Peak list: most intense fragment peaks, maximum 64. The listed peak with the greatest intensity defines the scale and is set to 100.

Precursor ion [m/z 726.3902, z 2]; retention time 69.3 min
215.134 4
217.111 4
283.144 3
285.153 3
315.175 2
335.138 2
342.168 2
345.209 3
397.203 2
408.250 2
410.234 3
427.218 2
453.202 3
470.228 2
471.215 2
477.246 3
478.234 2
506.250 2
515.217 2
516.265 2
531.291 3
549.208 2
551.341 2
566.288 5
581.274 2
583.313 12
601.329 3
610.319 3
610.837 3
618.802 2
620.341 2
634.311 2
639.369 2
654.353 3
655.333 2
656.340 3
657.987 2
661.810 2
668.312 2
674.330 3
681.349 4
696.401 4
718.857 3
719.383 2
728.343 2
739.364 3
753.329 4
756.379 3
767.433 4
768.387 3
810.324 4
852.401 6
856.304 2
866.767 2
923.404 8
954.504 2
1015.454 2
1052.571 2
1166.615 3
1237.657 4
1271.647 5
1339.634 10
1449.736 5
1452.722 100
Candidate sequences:
1) GVGQQILADAVNAPV | 0.99
Modified residues: none; Chemical formula: C63H106N18O21; Precursor mass error: -8.4 ppm; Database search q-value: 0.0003
Annotated peaks: y2 at 215.134; y8 at 756.379; b4 at 342.168; b5 at 470.228; b6 at 583.313; b7 at 696.401; b8 at 767.433; b11 at 1052.571; b12 at 1166.615; b13 at 1237.657; y7-NH3 at 668.312; y8-NH3 at 739.364; b5-NH3 at 453.202; b6-NH3 at 566.288

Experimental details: The peptides come from proteins digested with trypsin.